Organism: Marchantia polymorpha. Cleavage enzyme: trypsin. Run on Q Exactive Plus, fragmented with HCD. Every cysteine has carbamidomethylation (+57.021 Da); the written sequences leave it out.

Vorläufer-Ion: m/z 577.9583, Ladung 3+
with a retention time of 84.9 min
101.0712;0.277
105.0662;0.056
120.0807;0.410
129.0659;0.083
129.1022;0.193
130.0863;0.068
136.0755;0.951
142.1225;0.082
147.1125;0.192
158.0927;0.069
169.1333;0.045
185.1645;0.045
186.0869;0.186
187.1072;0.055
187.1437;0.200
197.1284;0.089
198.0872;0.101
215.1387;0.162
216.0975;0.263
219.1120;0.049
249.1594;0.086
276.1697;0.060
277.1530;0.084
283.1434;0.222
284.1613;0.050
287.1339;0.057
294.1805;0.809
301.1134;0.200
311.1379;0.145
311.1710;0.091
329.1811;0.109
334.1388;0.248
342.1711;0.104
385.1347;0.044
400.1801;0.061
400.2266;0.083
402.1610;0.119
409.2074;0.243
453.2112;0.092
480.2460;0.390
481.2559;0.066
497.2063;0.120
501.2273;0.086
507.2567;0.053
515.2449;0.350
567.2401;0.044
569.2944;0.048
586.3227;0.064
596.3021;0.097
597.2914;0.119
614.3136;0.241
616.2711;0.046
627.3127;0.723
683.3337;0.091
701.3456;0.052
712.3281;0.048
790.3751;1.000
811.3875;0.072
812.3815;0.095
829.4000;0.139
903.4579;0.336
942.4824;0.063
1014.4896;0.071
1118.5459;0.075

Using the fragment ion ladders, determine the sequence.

In neutral form, the 3+ precursor at m/z 577.9583 has a mass of 1730.853 Da.

y series, read from the C-terminus, beginning at water plus a proton (19.018):
y1 147.1125: +128.0947 = K
y2 294.1805: +147.0680 = F
y3 409.2074: +115.0269 = D
y4 480.2460: +71.0386 = A
y5 627.3127: +147.0667 = F
y6 790.3751: +163.0624 = Y
y7 903.4579: +113.0828 = L/I
y9 1118.5459: +215.0880 = a gap that fits N + T, or Q + S (order open)
The whole peptide (MH+) lies 613.31 above the last y ion, matching an unread stretch

Starting from a proton (1.007), the b series reads from the N-terminus:
b2 215.1387: +214.1314 = a gap that fits L/I + T (order open)
b3 329.1811: +114.0424 = N
b? 515.2449: +186.0638 = a gap that fits W, or A + D, or E + G (order open)
b? 614.3136: +99.0687 = V
b? 701.3456: +87.0320 = S
b? 829.4000: +128.0544 = Q
b? 942.4824: +113.0824 = L/I

Reading, N- to C-terminus: {214.1314}N{186.0638}VSQLYFADFK (unresolved stretches are given as masses). L is written for L/I.

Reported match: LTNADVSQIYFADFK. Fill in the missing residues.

LT accounts for the 214.1314 gap (calc. 214.132).
AD accounts for the 186.0638 gap (calc. 186.064).
Total: 1730.852 Da calculated, 1730.853 Da from the precursor.

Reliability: 0.99
Peak labels: 147.1125 -> y1, 294.1805 -> y2, 409.2074 -> y3, 480.2460 -> y4, 627.3127 -> y5, 790.3751 -> y6, 903.4579 -> y7, 1118.5459 -> y9, 215.1387 -> b2, 329.1811 -> b3, 515.2449 -> b5, 614.3136 -> b6, 701.3456 -> b7, 829.4000 -> b8, 942.4824 -> b9, 129.1022 -> y1-H2O, 130.0863 -> y1-NH3, 276.1697 -> y2-H2O, 277.1530 -> y2-NH3, 1014.4896 -> y8-NH3, 507.2567 -> y8-H2O 2+, 197.1284 -> b2-H2O, 311.1710 -> b3-H2O, 596.3021 -> b6-H2O, 597.2914 -> b6-NH3, 683.3337 -> b7-H2O, 811.3875 -> b8-H2O, 812.3815 -> b8-NH3, 187.1437 -> a2, 158.0927 -> NA-CO internal, 186.0869 -> NA internal, 187.1072 -> VS internal, 198.0872 -> TN-H2O internal, 216.0975 -> TN internal, 219.1120 -> FA internal, 283.1434 -> YF-CO internal, 287.1339 -> TNA internal, 301.1134 -> NAD internal, 311.1379 -> YF internal, 334.1388 -> FAD internal, 400.1801 -> NADV internal, 402.1610 -> TNAD internal, 101.0712 -> imm. Q, 120.0807 -> imm. F, 136.0755 -> imm. Y